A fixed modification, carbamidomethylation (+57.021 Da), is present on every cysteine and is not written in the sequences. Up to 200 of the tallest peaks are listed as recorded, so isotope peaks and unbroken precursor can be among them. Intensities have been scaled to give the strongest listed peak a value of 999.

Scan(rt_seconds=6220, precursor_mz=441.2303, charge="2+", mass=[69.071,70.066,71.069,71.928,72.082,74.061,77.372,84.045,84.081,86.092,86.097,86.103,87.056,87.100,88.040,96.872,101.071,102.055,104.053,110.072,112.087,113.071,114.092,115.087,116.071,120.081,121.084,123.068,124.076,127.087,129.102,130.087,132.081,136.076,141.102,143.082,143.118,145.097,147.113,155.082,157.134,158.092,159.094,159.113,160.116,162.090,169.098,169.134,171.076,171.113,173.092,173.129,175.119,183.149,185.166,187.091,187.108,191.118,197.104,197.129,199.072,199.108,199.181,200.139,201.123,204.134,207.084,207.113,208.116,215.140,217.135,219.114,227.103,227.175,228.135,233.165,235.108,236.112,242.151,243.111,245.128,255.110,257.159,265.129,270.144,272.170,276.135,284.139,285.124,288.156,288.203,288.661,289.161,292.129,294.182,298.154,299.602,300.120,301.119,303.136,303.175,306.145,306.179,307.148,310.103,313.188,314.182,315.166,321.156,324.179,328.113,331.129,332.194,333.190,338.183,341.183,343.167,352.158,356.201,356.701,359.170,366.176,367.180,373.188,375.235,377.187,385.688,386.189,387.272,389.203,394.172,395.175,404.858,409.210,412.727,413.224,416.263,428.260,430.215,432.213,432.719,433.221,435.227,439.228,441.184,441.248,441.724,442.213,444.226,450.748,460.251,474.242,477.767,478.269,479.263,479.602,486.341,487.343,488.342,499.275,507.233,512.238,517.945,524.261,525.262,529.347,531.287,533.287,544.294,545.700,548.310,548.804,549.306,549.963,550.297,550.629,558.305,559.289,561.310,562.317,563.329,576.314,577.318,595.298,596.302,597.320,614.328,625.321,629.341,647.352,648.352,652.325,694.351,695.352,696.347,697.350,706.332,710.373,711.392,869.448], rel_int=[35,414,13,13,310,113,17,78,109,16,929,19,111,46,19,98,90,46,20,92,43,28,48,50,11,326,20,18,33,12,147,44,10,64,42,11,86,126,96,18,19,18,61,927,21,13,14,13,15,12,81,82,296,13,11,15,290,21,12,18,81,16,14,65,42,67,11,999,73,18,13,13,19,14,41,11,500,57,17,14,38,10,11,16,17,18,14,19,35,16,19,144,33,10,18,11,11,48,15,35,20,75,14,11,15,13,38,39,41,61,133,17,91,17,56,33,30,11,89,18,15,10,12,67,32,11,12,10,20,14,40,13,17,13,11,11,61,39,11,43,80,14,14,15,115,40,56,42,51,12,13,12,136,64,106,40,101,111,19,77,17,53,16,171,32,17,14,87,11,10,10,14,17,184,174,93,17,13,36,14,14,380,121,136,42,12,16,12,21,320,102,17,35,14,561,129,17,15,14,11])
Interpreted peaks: y1 = 147.113, y2 = 204.134, y3 = 332.194, y4 = 479.263, y5 = 576.314, y5^2+ = 288.661, y6 = 647.352, y6^2+ = 324.179, b2 = 235.108, b3 = 306.145, y1-H2O = 129.102, y1-NH3 = 130.087, y2-NH3 = 187.108, y3-H2O = 314.182, y3-NH3 = 315.166, y5-NH3 = 559.289, y7-NH3^2+ = 389.203, a2 = 207.113, precursor-NH3^2+ = 432.719, internal-PFQ = 373.188, internal-APFQ = 444.226, imm P = 70.066, imm Q-NH3 = 84.045, imm K-NH3 = 84.081, imm Q = 101.071, imm F = 120.081, imm P isotope = 71.069, imm F isotope = 121.084, a2 isotope = 208.116, b2 isotope = 236.112, y5^2+ isotope = 289.161, b3 isotope = 307.148, precursor-NH3^2+ isotope = 433.221, y5 isotope = 577.318, y6 isotope = 648.352
Matches:
1. SFAPFQGK - 99%
Calculated mass: 880.4443 Da | Precursor mass error: +2.0 ppm | Bond coverage: 6 of 7 | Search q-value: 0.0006 | Order taken from the database: S1-F2

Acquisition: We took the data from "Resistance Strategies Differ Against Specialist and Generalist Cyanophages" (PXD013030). Proteins were cut into peptides with trypsin. Run on Q Exactive, fragmented with HCD.